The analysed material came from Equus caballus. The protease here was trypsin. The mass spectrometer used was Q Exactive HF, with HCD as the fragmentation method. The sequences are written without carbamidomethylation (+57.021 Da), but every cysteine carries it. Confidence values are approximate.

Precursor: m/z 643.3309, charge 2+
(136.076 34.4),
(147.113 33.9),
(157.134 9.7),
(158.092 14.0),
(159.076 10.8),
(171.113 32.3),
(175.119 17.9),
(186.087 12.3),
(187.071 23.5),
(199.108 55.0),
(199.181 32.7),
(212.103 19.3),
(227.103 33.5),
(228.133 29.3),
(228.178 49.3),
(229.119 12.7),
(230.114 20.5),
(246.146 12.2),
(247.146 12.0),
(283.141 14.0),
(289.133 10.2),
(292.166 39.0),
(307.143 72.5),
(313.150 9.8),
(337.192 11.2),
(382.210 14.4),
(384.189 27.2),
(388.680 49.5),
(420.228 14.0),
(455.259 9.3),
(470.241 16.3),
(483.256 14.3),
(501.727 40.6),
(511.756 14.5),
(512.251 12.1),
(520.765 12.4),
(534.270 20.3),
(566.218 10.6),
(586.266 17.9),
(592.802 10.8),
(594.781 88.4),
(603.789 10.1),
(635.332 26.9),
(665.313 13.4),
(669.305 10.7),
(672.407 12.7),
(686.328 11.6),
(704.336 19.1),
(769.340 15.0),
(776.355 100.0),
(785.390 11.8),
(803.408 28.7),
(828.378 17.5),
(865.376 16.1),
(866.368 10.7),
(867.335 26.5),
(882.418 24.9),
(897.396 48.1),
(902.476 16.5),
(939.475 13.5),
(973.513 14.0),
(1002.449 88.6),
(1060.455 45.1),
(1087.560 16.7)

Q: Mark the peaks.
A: 246.146 (y2+ +QV), 704.336 (y6+), 803.408 (y7+ +V), 902.476 (y8+ +V), 973.513 (y9+ +A), 1087.560 (y10+ +N), 592.802 (y11++ +P), 199.108 (b2+ +TP), 313.150 (b3+ +N), 384.189 (b4+ +A), 483.256 (b5+ +V), 939.475 (b9+), 470.241 (b9++), 520.765 (b10++ +T), 228.133 (y2-H2O+), 229.119 (y2-NH3+), 686.328 (y6-H2O+), 785.390 (y7-H2O+), 511.756 (b10-H2O++), 512.251 (b10-NH3++), 171.113 (a2+), 455.259 (a5+), 283.141 (PNA internal), 382.210 (PNAV internal), 136.076 (imm. Y)

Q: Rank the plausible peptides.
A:
* TPNAVVGHYTQV - confident

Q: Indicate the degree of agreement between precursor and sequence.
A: The calculated value is m/z 643.3304, and the resulting error is +0.8 ppm.

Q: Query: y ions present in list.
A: y2, y6, y7, y8, y9, y10 and y11.